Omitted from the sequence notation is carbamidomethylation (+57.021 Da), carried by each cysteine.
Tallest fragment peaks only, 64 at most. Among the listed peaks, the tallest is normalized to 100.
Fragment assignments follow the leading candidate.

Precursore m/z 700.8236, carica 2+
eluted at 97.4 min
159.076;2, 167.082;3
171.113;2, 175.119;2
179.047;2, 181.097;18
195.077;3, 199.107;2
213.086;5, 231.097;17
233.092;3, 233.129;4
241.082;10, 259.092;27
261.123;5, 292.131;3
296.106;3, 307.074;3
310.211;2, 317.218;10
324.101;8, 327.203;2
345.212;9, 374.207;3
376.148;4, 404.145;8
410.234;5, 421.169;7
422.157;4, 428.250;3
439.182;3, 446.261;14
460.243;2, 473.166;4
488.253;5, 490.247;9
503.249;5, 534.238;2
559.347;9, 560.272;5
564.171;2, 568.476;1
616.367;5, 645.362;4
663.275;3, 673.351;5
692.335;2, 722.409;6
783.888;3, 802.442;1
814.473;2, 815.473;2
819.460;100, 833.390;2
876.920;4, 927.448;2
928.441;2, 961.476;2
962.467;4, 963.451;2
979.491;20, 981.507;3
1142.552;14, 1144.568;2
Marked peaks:
  317.22 y3
  446.26 y4
  559.35 y5
  722.41 y6
  819.46 y7
  410.23 y7^2
  979.49 y8
  490.25 y8^2
  1142.55 y9
  259.09 b2
  422.16 b3
  428.25 y4-18
  961.48 y8-18
  962.47 y8-17
  241.08 b2-18
  404.15 b3-18
  564.17 b4-18
  231.10 a2
  171.11 internal GL
  233.13 internal PY-28
  261.12 internal PY
  296.11 internal YC-28
  324.10 internal YC
  374.21 internal PYI
  503.25 internal PYIE
  534.24 internal CPYI
  560.27 internal PYIEG
  673.35 internal PYIEGL
What it could be:
- EEYCPYIEGLK (0.99)
Modifications: only the fixed ones; Formula: C63H93N13O21S; Theoretical neutral mass: 1399.6330 Da; Cleavages seen: 7 of 10; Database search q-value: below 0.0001; Taxon: Aquifex aeolicus; Precursor neutral mass: 1399.633 Da

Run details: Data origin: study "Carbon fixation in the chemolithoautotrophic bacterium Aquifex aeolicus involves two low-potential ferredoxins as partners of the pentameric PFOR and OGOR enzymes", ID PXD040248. Sample source (organism): Aquifex aeolicus. Sample conditions: strain: VF5; material: cells; medium: SME mineral medium with H2/CO2 and thiosulfate; time: late exponential phase; extract: soluble fraction. Protein digestion was performed with trypsin. Mass spectrometer Q Exactive, fragmentation HCD.